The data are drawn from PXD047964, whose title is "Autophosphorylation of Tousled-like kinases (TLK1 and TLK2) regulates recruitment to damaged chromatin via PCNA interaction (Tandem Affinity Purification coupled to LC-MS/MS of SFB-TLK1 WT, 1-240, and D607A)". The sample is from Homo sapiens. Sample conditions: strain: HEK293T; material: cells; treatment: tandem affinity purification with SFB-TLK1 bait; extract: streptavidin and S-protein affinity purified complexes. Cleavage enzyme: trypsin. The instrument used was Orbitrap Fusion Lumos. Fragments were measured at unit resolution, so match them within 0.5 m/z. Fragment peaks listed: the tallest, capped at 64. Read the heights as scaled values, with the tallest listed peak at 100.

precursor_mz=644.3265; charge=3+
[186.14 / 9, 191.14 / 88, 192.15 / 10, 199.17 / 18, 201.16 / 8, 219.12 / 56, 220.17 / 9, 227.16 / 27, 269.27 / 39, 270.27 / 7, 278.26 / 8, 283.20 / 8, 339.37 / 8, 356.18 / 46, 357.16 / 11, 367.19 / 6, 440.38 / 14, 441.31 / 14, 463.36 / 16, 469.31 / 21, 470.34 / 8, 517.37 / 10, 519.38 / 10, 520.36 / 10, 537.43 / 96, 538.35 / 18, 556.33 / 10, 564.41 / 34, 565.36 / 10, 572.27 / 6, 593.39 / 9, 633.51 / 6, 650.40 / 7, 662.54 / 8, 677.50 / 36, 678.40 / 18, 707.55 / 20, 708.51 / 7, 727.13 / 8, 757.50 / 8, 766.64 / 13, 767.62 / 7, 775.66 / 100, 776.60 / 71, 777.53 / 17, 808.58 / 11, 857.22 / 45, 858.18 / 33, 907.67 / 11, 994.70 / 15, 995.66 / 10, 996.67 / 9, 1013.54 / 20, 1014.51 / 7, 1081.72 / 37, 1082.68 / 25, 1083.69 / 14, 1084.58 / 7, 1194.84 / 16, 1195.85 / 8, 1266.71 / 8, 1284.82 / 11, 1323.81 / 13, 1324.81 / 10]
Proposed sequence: AFYPEEISSMVLTK[Carbamidomethyl]MK, probability 0.80; alternatively AFYPEEISSMVLTKM[Carbamidomethyl]K, probability 0.05
Too few site-determining ions to place the modification firmly.
Species: Homo sapiens
Annotation (best match):
m/z 191.14: a_2
m/z 201.16: b_2-H2O
m/z 219.12: b_2
m/z 278.26: y_2
m/z 339.37: y_5++
m/z 463.36: y_3
m/z 469.31: b_8++
m/z 517.37: y_13+++
m/z 564.41: y_4
m/z 565.36: y_4 iso1
m/z 662.54: y_11++
m/z 677.50: y_5
m/z 678.40: y_5 iso1
m/z 727.13: y_12++
m/z 766.64: y_13-H2O++
m/z 775.66: y_13++
m/z 776.60: y_6
m/z 777.53: y_6 iso1
m/z 857.22: y_14++
m/z 907.67: y_7
m/z 994.70: y_8
m/z 995.66: y_8 iso1
m/z 1081.72: y_9
m/z 1082.68: y_9 iso1
m/z 1194.84: y_10
m/z 1195.85: y_10 iso1
m/z 1323.81: y_11
m/z 1324.81: y_11 iso1